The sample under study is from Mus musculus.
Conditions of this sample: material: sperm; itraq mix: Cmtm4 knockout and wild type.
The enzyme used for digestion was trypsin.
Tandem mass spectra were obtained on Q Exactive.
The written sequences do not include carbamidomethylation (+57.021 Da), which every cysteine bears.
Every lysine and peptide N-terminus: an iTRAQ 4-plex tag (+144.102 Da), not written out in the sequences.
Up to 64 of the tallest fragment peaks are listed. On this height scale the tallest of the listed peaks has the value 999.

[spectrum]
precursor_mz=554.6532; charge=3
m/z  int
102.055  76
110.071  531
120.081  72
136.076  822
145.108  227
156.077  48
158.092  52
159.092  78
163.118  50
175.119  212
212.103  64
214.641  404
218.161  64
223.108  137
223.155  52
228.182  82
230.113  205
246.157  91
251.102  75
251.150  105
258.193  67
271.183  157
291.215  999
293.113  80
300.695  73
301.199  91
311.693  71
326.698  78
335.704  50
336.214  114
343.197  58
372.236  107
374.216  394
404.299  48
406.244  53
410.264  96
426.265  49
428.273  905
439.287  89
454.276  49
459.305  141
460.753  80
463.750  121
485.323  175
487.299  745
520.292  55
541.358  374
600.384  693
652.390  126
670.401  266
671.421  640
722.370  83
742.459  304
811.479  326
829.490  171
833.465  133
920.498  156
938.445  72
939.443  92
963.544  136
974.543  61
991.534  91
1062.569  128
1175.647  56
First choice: TQILAASYELHK
ID confidence: very high, 99%
Modifications: only the fixed ones
Molecular formula: C70[13C]6H124N18[15N]2O21
Theoretical neutral mass: 1660.9392 Da
Matched intensity: 83%
Bonds covered: 11 of 11
Organism: Mus musculus
Measured neutral mass: 1660.938 Da
Assignments: 102.06 [immonium E], 110.07 [immonium H], 136.08 [immonium Y], 145.11 [cleaved tag], 212.10 [internal-AAS-H2O], 214.64 [y2 2+], 218.16 [a1], 223.11 [internal-SY-CO], 223.16 [internal-LH-CO], 230.11 [internal-AAS], 246.16 [b1], 251.10 [internal-SY], 251.15 [internal-LH], 271.18 [y3 2+], 291.22 [y1], 293.11 [internal-YE], 326.70 [y4-H2O 2+], 335.70 [y4 2+], 343.20 [internal-LAAS], 374.22 [b2], 410.26 [y2-H2O], 428.27 [y2], 459.31 [a3], 460.75 [y6 2+], 487.30 [b3], 541.36 [y3], 600.38 [b4], 652.39 [y4-H2O], 670.40 [y4], 671.42 [b5], 742.46 [b6], 811.48 [b7-H2O], 829.49 [b7], 833.47 [y5], 920.50 [y6], 974.54 [b8-H2O], 991.53 [y7], 1062.57 [y8], 1175.65 [y9]